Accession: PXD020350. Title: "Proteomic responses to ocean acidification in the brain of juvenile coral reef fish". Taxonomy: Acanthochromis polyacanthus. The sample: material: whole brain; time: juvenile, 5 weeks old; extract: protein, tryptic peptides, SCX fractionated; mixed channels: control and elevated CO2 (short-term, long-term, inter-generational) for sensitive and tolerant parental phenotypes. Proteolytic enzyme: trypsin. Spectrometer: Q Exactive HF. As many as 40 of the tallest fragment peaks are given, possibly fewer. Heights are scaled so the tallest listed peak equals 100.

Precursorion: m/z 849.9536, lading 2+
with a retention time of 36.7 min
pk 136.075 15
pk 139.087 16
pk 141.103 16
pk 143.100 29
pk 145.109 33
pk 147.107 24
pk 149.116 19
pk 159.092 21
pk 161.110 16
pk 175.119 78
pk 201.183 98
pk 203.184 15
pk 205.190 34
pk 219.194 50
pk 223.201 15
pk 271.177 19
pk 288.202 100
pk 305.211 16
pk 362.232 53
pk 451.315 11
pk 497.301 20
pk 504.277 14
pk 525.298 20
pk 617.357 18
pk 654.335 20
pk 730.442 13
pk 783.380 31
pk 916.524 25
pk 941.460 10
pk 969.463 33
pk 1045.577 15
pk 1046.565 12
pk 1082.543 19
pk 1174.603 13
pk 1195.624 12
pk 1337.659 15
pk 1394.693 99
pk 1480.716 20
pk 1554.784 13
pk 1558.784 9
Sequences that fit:
- [iTRAQ8plex]-GYEEWILSEIR (confidence 0.99)
Formula: C71[13C]7H119N18[15N]O23 | Theoretical neutral mass: 1697.8931 Da | Precursor error: -0.3 ppm | Residues whose order the peaks leave open: S8-E9
Annotated peaks: 175.119: y_1 +R, 288.202: y_2 +I, 504.277: y_4 +SE, 617.357: y_5 +L, 730.442: y_6 +I, 916.524: y_7 +W, 1045.577: y_8 +E, 1174.603: y_9 +E, 1337.659: y_10 +Y, 362.232: b_1 +[iTRAQ8plex]-G, 525.298: b_2 +Y, 654.335: b_3 +E, 783.380: b_4 +E, 969.463: b_5 +W, 1082.543: b_6 +I, 1195.624: b_7 +L, 271.177: y_2-NH3, 497.301: a_2, 941.460: a_5, 136.075: Y immonium, 159.092: W immonium, 305.211: tag ion